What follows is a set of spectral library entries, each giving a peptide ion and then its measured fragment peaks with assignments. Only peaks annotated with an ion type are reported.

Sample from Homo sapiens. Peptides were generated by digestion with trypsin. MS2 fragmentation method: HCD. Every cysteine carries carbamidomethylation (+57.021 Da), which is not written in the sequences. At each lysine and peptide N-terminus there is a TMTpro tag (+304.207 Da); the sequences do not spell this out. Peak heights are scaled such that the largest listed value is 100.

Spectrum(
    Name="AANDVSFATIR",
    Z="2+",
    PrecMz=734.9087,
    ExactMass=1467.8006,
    data=[(1164.599,10,"b9-NH3"),(1093.560,16,"y10"),(1080.568,7,"b8"),(1022.521,8,"y9"),(1009.527,6,"b7"),(908.481,8,"y8"),(862.458,19,"b6"),(844.450,15,"b6-H2O"),(793.456,100,"y7"),(775.429,18,"b5"),(725.904,6,"prec-H2O^2+"),(694.389,11,"y6"),(676.361,44,"b4"),(376.253,20,"b1"),(372.223,6,"y3-NH3"),(348.258,8,"a1"),(305.217,6,"cleaved tag"),(288.203,8,"y2"),(271.176,7,"y2-NH3"),(175.119,50,"y1"),(158.092,6,"y1-NH3"),(120.081,25,"imm F")]
)
Reliability: 99%

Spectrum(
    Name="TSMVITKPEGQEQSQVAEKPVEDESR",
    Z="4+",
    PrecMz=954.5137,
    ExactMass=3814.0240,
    data=[(1463.764,31,"y10"),(1392.725,15,"y9"),(1263.687,19,"y8"),(1224.103,64,"y19^2+ isotope"),(1223.604,34,"y19^2+"),(1214.602,12,"y19-H2O^2+"),(1110.556,14,"y17^2+"),(950.508,19,"prec-NH3^4+ isotope"),(950.259,13,"prec-NH3^4+"),(937.535,24,"b6"),(836.488,40,"b5"),(831.382,100,"y7"),(798.971,17,"b9^2+ isotope"),(798.468,15,"b9^2+"),(723.403,63,"b4"),(685.422,99,"b7^2+"),(676.417,17,"b7-H2O^2+"),(635.260,14,"y5"),(632.346,20,"y8^2+"),(624.335,37,"b3"),(506.219,22,"y4"),(493.293,13,"b2"),(406.263,21,"b1"),(391.193,61,"y3"),(305.215,33,"cleaved tag"),(262.150,51,"y2"),(175.119,21,"y1")]
)
Reliability: 99%

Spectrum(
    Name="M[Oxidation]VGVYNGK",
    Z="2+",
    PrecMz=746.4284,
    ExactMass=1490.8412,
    data=[(1040.606,16,"y7"),(941.539,25,"y6"),(920.519,11,"b6-CH4SO"),(806.472,17,"b5-CH4SO"),(785.448,27,"y4"),(714.429,100,"prec-CH4SO^2+"),(707.410,8,"b4"),(679.419,8,"a4"),(643.410,22,"b4-CH4SO"),(622.386,21,"y3"),(608.342,7,"b3"),(551.321,6,"b2"),(544.341,17,"b3-CH4SO"),(508.341,27,"y2"),(487.321,10,"b2-CH4SO"),(452.251,16,"b1"),(451.320,17,"y1"),(433.310,25,"y1-H2O"),(305.216,11,"cleaved tag")]
)
Reliability: 99%

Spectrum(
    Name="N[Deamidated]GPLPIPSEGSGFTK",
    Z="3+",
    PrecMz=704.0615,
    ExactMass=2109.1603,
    data=[(1213.640,12,"y9"),(900.510,16,"y6"),(897.537,37,"b6"),(869.540,20,"a6"),(784.449,11,"b5"),(756.457,22,"y4"),(699.436,12,"y3"),(687.400,100,"b4"),(659.406,29,"a4"),(552.368,46,"y2"),(477.264,27,"b2"),(451.321,53,"y1"),(420.243,51,"b1"),(305.215,28,"cleaved tag"),(185.092,15,"internal PS"),(120.081,30,"imm F")]
)
Reliability: 99%